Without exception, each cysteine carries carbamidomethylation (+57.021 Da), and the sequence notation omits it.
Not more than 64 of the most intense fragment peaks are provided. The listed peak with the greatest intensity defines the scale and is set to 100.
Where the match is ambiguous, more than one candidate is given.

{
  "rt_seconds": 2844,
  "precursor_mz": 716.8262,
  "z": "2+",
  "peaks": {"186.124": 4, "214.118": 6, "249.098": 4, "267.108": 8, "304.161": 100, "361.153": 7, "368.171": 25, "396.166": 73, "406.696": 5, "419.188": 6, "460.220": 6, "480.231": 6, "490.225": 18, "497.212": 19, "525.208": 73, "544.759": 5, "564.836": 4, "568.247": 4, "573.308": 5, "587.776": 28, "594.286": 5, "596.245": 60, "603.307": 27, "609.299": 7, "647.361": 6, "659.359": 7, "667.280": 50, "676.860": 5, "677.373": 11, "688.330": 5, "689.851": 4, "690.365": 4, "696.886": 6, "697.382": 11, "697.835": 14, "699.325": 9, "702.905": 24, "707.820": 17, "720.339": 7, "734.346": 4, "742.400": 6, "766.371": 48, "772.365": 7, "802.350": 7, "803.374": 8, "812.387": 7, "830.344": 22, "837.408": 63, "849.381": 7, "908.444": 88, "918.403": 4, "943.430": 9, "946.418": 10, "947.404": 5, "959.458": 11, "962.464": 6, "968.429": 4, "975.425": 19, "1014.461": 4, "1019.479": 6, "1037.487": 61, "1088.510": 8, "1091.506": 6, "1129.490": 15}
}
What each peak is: y2 = 304.161; y8 = 908.444; b3 = 396.166; b4 = 525.208; y7 = 837.408; y9 = 1037.487; b5 = 596.245; b6 = 667.280; y6 = 766.371; y10++ = 587.776; y5 = 603.307; a3 = 368.171; b7 = 830.344; a4 = 497.212; y4 = 490.225; prec-H2O++ = 707.820; b10 = 1129.490; b8 = 943.430; internal HE = 267.108; a7 = 802.350; y3 = 419.188; y9-H2O = 1019.479; a5 = 568.247; b9 = 1014.461; internal HE-H2O = 249.098
Top candidate: [Gln->pyro-Glu]-QFHEAAYLADER, 99%
Modified residues: cyclisation to pyroglutamate on the N-terminus | Chemical formula: C64H89N17O21 | Precursor error: -2.8 ppm | Cleavages seen: 9 of 11 | Protein: Anion exchange protein 2 (SLC4A2, P04920) | Organism: Homo sapiens | Neutral mass: 1431.638 Da | Order taken from the database: Q1-F2, E11-R12

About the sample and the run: The sample was obtained from Homo sapiens. Sample details: strain: BT-474; material: cultured breast cancer cells; extract: full proteome, hydrophilic strong anion exchange fractionation; fraction: 20. The proteins were cleaved with trypsin. Ions fragmented via HCD.